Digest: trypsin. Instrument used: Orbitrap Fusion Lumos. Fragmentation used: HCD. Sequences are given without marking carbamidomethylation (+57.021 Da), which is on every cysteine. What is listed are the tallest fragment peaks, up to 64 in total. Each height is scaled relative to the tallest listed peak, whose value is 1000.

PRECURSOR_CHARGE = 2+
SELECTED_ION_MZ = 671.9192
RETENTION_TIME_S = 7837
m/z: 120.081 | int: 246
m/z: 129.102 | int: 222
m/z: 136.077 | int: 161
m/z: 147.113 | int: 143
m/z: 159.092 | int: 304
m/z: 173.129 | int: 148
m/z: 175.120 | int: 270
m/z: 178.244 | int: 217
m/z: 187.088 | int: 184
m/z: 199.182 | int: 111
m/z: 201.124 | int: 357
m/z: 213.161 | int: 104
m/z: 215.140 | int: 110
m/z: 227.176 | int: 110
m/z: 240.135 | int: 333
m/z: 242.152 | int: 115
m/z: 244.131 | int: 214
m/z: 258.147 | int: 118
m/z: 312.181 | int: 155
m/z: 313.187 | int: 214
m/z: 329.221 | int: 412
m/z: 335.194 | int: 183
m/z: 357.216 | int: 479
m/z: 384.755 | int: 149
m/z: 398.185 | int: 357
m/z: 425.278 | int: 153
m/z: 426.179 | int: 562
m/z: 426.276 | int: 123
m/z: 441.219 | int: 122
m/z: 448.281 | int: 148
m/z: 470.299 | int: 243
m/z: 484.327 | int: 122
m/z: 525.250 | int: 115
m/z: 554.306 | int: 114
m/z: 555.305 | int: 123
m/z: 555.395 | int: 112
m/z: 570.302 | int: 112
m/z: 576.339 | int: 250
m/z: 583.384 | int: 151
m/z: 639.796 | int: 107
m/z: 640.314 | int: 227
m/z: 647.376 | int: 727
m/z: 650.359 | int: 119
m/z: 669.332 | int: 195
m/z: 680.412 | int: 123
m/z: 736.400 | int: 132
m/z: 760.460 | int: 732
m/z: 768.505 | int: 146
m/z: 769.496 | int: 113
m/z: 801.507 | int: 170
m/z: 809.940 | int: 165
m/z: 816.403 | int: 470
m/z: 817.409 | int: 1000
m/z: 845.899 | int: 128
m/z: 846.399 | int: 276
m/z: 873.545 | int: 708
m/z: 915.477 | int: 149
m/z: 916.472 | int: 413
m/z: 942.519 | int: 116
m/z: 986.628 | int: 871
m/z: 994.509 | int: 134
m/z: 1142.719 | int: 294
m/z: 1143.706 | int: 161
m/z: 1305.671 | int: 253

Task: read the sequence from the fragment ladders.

The precursor, m/z 671.9192 with charge state 2+, has neutral mass 1341.824 Da.

y ladder, starting at 19.018 for water plus a proton, read from the C-terminus:
y1 147.113: +128.095 = K
y3 335.194: +188.081 = a gap that fits G + M, or S + T (order open)
y4 448.281: +113.087 = L/I
y5 576.339: +128.058 = Q
y6 647.376: +71.037 = A
y7 760.460: +113.084 = L/I
y8 873.545: +113.085 = L/I
y9 986.628: +113.083 = L/I
y ion 1142.719: +156.091 = a gap that fits R, or G + V (order open)
What is left from the last y ion to MH+: 200.11 = a gap that fits L/I + S, or T + V (order open)

Here is the b series, read from the N-terminus and starting from a proton (1.007):
b2 201.124: +200.117 = a gap that fits L/I + S, or T + V (order open)
b3 258.147: +57.023 = G
b4 357.216: +99.069 = V
b5 470.299: +113.083 = L/I
b6 583.384: +113.085 = L/I

These singly charged ions give only part of the sequence: <gap 200.117>GVLLLAQL<gap 188.081>K. L = Leu or Ile.

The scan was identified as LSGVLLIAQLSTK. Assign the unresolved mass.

200.117: LS, 200.116 by calculation
188.081: ST, 188.080 by calculation
Total: 1341.823 Da calculated, 1341.824 Da from the precursor.

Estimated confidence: 99%
What each peak is:
129.102	y1-H2O
147.113	y1
173.129	a2
201.124	b2
240.135	b3-H2O
244.131	internal SGV
258.147	b3
313.187	internal IAQ
329.221	a4
335.194	y3
357.216	b4
426.276	internal LIAQ
448.281	y4
470.299	b5
576.339	y5
583.384	b6
647.376	y6
760.460	y7
873.545	y8
986.628	y9
1142.719	y11